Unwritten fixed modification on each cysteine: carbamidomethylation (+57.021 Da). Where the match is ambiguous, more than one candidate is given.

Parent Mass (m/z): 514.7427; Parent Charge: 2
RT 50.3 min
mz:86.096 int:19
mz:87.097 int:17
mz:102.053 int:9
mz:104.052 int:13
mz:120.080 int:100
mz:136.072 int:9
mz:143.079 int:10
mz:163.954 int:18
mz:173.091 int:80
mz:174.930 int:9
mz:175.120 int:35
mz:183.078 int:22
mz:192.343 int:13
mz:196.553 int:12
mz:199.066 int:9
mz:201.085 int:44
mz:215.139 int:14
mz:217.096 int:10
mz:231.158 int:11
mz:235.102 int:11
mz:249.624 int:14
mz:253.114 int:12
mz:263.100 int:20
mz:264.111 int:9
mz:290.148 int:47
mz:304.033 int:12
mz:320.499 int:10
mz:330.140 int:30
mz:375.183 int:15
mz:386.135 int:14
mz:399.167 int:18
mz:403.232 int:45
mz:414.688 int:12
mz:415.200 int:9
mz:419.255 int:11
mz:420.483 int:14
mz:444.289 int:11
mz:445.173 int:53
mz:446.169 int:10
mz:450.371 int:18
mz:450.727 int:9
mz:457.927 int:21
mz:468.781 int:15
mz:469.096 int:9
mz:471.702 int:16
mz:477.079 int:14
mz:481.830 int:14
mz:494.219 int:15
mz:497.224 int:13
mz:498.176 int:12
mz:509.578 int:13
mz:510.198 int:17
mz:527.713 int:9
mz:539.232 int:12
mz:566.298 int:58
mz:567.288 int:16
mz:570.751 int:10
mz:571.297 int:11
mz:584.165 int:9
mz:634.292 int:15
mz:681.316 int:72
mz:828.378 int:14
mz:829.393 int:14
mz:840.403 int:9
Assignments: 175.120 is y1 +R | 290.148 is y2 +D | 403.232 is y3 +L | 566.298 is y4 +Y | 681.316 is y5 +D | 828.378 is y6 +F | 201.085 is b2 +EA | 183.078 is b2-H2O | 330.140 is b3-H2O | 445.173 is b4-H2O | 102.053 is a1 | 173.091 is a2 | 86.096 is Imm-L/I | 120.080 is Imm-F
Sequences that fit:
1. EAFDYLDR | firm
Modified residues: none | Elemental formula: C46H65N11O16 | Precursor mass error: +9.5 ppm | Cleavages seen: 6 of 7 | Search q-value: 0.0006 | From protein: Glutamate dehydrogenase (gdhA1, I3R4R5) | Location: 200-207 | Order not shown by the fragments: E1-A2

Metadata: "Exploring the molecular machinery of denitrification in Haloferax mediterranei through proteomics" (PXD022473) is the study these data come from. The sample analysed here came from Haloferax mediterranei ATCC 33500. Recorded for this sample: strain: R-4 (ATCC 33500); material: membrane fraction (detergent micelles); genotype: wild type; treatment: anaerobic with 50 mM nitrate (denitrifying); time: 6 days anaerobic incubation; medium: 20% salt water with 0.5% yeast extract; extract: Triton X-100 solubilised membrane proteins; method: reversed-phase peptide LC, positive ESI QTOF, Auto MS/MS. The digest was prepared with trypsin. Tandem mass spectra were obtained by CID.